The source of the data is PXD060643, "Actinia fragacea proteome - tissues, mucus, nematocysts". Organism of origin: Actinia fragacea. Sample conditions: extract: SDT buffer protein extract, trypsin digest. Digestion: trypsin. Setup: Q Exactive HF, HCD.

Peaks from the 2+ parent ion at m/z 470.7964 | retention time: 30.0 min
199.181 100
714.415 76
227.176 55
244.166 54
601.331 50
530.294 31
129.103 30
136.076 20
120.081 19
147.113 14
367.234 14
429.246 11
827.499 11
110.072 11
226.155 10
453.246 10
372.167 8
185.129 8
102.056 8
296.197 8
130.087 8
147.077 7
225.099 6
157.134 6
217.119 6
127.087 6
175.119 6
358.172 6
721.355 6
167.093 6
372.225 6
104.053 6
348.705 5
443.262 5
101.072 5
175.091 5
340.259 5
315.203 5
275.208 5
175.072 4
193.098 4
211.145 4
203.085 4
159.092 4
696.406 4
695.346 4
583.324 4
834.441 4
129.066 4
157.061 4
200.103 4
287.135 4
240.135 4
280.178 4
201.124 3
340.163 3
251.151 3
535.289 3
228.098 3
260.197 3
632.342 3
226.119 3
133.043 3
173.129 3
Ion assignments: y1 +K 147.113; y2 +P 244.166; y3 +A 315.203; y4 +G 372.225; y5 +G 429.246; y6 +T 530.294; y7 +A 601.331; y8 +L 714.415; y9 +L 827.499; b2 +LL 227.176; b3 +L 340.259; y1-H2O 129.103; y1-NH3 130.087; y2-H2O 226.155; y7-H2O 583.324; y8-H2O 696.406; y8-H2O(2+) 348.705; a2 199.181; internal-GA-CO 101.072; internal-GA 129.066; internal-LA-CO 157.134; internal-LA 185.129; internal-GAP 226.119; internal-ATGG 287.135
Best hit: LLLATGGAPK
Chance of being right: 99%
Other contenders: none
Calculated mass: 939.5753 Da
Precursor mass error: +3.1 ppm
Intensity explained: 68%
Cleavages seen: 9 of 9
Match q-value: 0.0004
Neutral mass: 939.578 Da
Residues whose order the peaks leave open: none